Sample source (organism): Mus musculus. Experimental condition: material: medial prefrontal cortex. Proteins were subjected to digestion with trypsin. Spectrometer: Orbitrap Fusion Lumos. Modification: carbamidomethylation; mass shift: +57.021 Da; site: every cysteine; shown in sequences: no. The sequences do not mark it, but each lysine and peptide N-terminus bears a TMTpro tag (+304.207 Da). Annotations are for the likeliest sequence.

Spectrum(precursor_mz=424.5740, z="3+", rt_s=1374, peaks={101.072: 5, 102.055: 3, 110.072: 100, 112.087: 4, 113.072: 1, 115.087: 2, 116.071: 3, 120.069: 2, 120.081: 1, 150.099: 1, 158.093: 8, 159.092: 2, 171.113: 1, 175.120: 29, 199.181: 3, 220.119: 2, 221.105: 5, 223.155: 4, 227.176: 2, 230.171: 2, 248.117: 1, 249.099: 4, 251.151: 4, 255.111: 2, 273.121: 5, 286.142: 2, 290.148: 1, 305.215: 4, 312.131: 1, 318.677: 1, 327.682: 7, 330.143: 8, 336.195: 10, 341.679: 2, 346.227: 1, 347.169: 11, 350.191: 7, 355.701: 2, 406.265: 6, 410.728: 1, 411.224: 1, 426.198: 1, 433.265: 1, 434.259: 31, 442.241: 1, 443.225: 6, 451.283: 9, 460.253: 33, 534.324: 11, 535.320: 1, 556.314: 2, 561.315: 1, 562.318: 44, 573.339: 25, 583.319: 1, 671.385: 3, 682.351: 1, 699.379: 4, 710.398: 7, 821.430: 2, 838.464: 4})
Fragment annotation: {"y1 +R": 175.120, "y2 +D": 290.148, "y3 +G": 347.169, "y4 +L": 460.253, "y5 +L": 573.339, "y6 +H": 710.398, "y6^2": 355.701, "y7 +Q": 838.464, "b1 +E": 434.259, "b2 +Q": 562.318, "b3 +H": 699.379, "b3^2": 350.191, "y1-NH3": 158.093, "y2-NH3": 273.121, "y3-NH3": 330.143, "y4-H2O": 442.241, "y4-NH3": 443.225, "y5-NH3": 556.314, "y7-NH3": 821.430, "y7-H2O^2": 410.728, "y7-NH3^2": 411.224, "b3-NH3": 682.351, "b3-NH3^2": 341.679, "a1": 406.265, "a2": 534.324, "a3": 671.385, "LG internal": 171.113, "LL-CO internal": 199.181, "HL-CO internal": 223.155, "LL internal": 227.176, "HL internal": 251.151, "LGD internal": 286.142, "imm(Q)": 101.072, "imm(E)": 102.055, "imm(H)": 110.072, "imm(R-NH3)": 112.087, "cleaved tag": 305.215}
Best match: EQHLLGDR
Reliability: 99%
Modifications: only the fixed ones
Mass error: +3.7 ppm
Matched intensity: 86%
Species: Mus musculus
Order not fixed by the main ion series: none